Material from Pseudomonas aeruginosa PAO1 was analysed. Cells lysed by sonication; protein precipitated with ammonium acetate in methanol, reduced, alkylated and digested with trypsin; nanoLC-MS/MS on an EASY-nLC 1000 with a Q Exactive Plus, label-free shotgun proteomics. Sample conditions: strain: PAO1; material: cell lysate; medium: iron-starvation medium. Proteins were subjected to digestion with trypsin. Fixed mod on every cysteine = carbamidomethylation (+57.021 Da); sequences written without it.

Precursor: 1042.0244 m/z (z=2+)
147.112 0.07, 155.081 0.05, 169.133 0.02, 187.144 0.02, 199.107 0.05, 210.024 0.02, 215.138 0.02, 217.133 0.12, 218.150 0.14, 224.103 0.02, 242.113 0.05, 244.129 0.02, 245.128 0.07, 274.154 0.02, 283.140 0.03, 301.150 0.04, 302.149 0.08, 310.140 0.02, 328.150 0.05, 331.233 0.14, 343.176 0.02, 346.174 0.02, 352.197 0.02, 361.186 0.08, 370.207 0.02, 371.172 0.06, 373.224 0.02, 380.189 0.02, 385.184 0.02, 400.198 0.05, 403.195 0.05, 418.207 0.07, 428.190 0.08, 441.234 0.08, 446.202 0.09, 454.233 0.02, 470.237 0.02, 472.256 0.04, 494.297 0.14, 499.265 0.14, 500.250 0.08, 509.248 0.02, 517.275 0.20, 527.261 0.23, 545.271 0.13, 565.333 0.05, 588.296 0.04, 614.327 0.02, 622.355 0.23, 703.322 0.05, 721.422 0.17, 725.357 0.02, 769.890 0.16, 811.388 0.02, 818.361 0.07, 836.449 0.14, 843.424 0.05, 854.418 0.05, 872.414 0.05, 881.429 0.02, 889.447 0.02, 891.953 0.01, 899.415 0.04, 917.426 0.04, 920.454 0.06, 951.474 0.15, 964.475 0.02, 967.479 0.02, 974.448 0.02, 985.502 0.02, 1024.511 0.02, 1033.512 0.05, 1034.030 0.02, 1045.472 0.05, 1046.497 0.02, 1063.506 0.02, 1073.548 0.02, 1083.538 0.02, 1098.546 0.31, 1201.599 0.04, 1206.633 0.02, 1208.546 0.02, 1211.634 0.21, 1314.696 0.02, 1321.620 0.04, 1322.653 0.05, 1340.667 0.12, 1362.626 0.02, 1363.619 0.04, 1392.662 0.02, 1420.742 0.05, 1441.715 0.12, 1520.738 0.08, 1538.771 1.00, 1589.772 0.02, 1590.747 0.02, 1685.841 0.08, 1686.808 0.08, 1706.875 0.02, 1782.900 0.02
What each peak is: 147.112 = y1 | 218.150 = y2 | 331.233 = y3 | 494.297 = y4 | 565.333 = y5 | 622.355 = y6 | 721.422 = y7 | 836.449 = y8 | 951.474 = y9 | 1098.546 = y10 | 1211.634 = y11 | 1340.667 = y12 | 1441.715 = y13 | 1538.771 = y14 | 769.890 = y14++ | 1685.841 = y15 | 843.424 = y15++ | 1782.900 = y16 | 891.953 = y16++ | 920.454 = y17++ | 244.129 = b3 | 301.150 = b4 | 545.271 = b6 | 872.414 = b9 | 985.502 = b10 | 1362.626 = b13 | 1322.653 = y12-H2O | 283.140 = b4-H2O | 380.189 = b5-H2O | 527.261 = b6-H2O | 725.357 = b8-H2O | 967.479 = b10-H2O | 517.275 = a6 | 1033.512 = precursor-NH3++ | 155.081 = int GP | 199.107 = int PT | 217.133 = int PF-CO | 224.103 = int SGP-H2O | 242.113 = int SGP | 245.128 = int PF | 302.149 = int GPF | 310.140 = int PTE-H2O | 328.150 = int PTE | 346.174 = int FPT | 441.234 = int PTEL
Ranked matches:
1) VGSGPFPTELFDDVGAYLAK, 99%
Elemental formula: C97H143N21O30 | Mass error: +1.6 ppm | Protein's organism: Pseudomonas aeruginosa | Precursor neutral mass: 2082.034 Da | Order not fixed by the main ion series: V1-S3